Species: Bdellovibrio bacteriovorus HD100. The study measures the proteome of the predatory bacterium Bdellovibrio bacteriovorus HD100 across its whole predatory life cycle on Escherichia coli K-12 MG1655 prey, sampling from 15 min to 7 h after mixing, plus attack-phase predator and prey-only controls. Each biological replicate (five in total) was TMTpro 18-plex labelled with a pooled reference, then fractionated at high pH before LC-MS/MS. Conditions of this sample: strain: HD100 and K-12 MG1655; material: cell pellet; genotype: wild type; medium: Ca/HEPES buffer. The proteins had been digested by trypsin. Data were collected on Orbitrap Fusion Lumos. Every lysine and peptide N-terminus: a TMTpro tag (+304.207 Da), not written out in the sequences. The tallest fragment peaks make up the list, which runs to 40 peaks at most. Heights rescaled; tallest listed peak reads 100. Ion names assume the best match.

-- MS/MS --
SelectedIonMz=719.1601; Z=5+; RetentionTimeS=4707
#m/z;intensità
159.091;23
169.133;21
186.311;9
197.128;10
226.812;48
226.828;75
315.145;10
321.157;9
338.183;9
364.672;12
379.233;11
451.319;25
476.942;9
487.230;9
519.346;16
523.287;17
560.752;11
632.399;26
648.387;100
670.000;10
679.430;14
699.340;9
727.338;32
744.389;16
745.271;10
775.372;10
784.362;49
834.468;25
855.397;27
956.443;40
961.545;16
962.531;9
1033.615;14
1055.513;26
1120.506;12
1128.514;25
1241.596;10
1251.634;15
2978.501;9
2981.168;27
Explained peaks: 159.091: W immonium; 169.133: int. PV-CO; 197.128: int. PV; 315.145: int. WQ; 321.157: y2-NH3; 338.183: y2; 487.230: int. WQTA; 519.346: b2; 648.387: b3; 727.338: y5; 775.372: y14-NH3^2; 784.362: y6; 834.468: b4; 855.397: y7; 956.443: y8; 962.531: b5; 1055.513: y9; 1251.634: y11
Top candidate: TLEWQTASPPPHDNFSVEPVVTAGPYEYR (90%)
Mods: only the fixed ones
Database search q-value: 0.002
Protein: Cytochrome c oxidase subunit 1 (ctaD, Q6MR14)
Position in protein: 507-535
Species: Bdellovibrio bacteriovorus
Observed mass: 3590.764 Da